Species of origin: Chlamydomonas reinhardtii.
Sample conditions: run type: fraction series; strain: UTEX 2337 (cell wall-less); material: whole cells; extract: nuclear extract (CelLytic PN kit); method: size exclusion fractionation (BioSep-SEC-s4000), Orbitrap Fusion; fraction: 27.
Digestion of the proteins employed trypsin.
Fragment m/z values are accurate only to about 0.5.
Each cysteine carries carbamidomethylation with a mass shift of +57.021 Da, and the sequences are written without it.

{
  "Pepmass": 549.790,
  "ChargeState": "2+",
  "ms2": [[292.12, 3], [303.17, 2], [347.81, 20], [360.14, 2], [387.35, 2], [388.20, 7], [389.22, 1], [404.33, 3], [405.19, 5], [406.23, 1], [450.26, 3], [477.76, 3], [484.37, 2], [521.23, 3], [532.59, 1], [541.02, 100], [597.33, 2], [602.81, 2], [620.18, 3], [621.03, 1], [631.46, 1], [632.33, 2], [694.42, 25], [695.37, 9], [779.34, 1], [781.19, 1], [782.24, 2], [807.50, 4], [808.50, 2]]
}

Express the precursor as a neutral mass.
1097.565 Da, i.e. (m/z − 1.00728) × 2.

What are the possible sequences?
QYLPFFQR (prob. 0.99)

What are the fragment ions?
| m/z | ion |
|---|---|
| 303.17 | y2 +QR |
| 450.26 | y3 +F |
| 694.42 | y5 +PF |
| 347.81 | y5²⁺ |
| 807.50 | y6 +L |
| 404.33 | y6²⁺ |
| 292.12 | b2 +QY |
| 405.19 | b3 +L |
| 387.35 | b3-H2O |
| 388.20 | b3-NH3 |
| 632.33 | b5-NH3 |
| 541.02 | parent-H2O²⁺ |
| 389.22 | b3-NH3 M+1 |
| 406.23 | b3 M+1 |
| 695.37 | y5 M+1 |
| 808.50 | y6 M+1 |